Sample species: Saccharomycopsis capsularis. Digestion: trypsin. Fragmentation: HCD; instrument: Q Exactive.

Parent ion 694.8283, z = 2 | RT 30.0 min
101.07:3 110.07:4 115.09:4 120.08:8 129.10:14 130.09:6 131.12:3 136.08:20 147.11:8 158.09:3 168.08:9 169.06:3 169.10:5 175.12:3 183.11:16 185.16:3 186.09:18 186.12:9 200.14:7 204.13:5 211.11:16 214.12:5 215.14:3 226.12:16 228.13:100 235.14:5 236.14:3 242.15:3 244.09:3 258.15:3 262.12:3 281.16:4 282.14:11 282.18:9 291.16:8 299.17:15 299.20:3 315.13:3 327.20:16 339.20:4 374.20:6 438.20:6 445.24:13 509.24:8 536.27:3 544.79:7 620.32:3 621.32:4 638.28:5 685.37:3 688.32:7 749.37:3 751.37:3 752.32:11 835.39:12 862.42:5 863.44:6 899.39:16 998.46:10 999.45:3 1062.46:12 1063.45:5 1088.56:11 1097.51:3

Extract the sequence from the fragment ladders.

Charge 2+ and m/z 694.8283 put the neutral mass of the precursor at 1387.642 Da.

We read the y series from the C-terminus, starting from water plus a proton (19.018):
y1 147.11: +128.09 = K
y2 204.13: +57.02 = G
y3 291.16: +87.03 = S
y4 438.20: +147.04 = M(+15.99)
y5 509.24: +71.04 = A
y6 638.28: +129.04 = E
y7 752.32: +114.04 = N
y8 899.39: +147.07 = F
y9 1062.46: +163.07 = Y
Between the last y ion and the whole peptide (MH+): 326.19 = residues not identified by this step

b-ion ladder, read starting at the N-terminus, from a single proton (1.007):
b2 228.13: +227.12 = possibly A + R, or L/I + N, or Q + V (order not shown)
b3 327.20: +99.07 = V
b ion 751.37: +424.17 = residues not identified by this step

Result: [227.12]VYFNEAM(ox)SGK, incomplete where a mass is shown.

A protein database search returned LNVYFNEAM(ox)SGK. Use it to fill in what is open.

LN accounts for the 227.12 gap (calc. 227.127).
Whole peptide: calculated 1387.644 Da, measured 1387.642.

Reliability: very strong
Explained peaks:
- immonium F, 120.08
- y1-H2O, 129.10
- y1-NH3, 130.09
- immonium Y, 136.08
- y1, 147.11
- y2-H2O, 186.12
- a2, 200.14
- y2, 204.13
- b2-NH3, 211.11
- internal-NV, 214.12
- b2, 228.13
- internal-NE, 244.09
- internal-FN, 262.12
- y3, 291.16
- a3, 299.20
- internal-NEA, 315.13
- b3, 327.20
- y4-CH4SO, 374.20
- y4, 438.20
- y5-CH4SO, 445.24
- y5, 509.24
- y6, 638.28
- y7-CH4SO, 688.32
- b6, 751.37
- y7, 752.32
- y8-CH4SO, 835.39
- b7-H2O, 862.42
- y8, 899.39
- y9-CH4SO, 998.46
- y9, 1062.46